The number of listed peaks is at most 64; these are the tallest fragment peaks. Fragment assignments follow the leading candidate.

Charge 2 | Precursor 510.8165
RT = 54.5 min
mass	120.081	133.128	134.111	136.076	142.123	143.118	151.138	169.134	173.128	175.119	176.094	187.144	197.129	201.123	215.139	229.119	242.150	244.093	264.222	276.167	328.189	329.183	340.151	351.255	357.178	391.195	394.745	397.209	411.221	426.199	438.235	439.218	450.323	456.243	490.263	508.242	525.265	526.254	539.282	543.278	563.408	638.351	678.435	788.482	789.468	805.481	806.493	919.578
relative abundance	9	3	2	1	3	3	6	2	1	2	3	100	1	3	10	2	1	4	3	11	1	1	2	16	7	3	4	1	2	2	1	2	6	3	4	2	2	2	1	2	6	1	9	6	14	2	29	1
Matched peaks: 151.138 = y1 +K[+4.0251], 264.222 = y2 +L, 351.255 = y3 +S, 450.323 = y4 +V, 563.408 = y5 +L, 678.435 = y6 +D, 806.493 = y7 +Q, 919.578 = y8 +I, 215.139 = b2 +TI, 133.128 = y1-H2O, 134.111 = y1-NH3, 788.482 = y7-H2O, 789.468 = y7-NH3, 394.745 = y7-H2O^2+, 197.129 = b2-H2O, 187.144 = a2, 173.128 = int. SL-CO, 201.123 = int. SL, 229.119 = int. DL, 242.150 = int. IQ, 244.093 = int. QD, 328.189 = int. DLV, 357.178 = int. IQD, 456.243 = int. QDLV
Putative IDs: {"TIQDLVSLK[+4.0251]": "firm, 99%"}
Modified residues: a SILAC label on K9
Formula: C45H77[2H]4N11O15
Calculated monoisotopic mass: 1019.6165 Da
Precursor error: +1.9 ppm
Intensity explained: 79%
Source protein: Translocation protein SEC63 homolog (SEC63, Q9UGP8)
Position in protein: 408-416
Precursor neutral mass: 1019.618 Da
Residues whose order the peaks leave open: none

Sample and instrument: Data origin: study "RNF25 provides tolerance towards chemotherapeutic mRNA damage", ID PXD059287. Sample source (organism): Homo sapiens. Experimental condition: strain: HAP1; material: cells; dose: 5 µM; time: 4 hours; extract: diGly (ubiquitin remnant) peptide enrichment. The enzyme used for digestion was trypsin. MS2 spectra: HCD, acquired on Q Exactive Plus.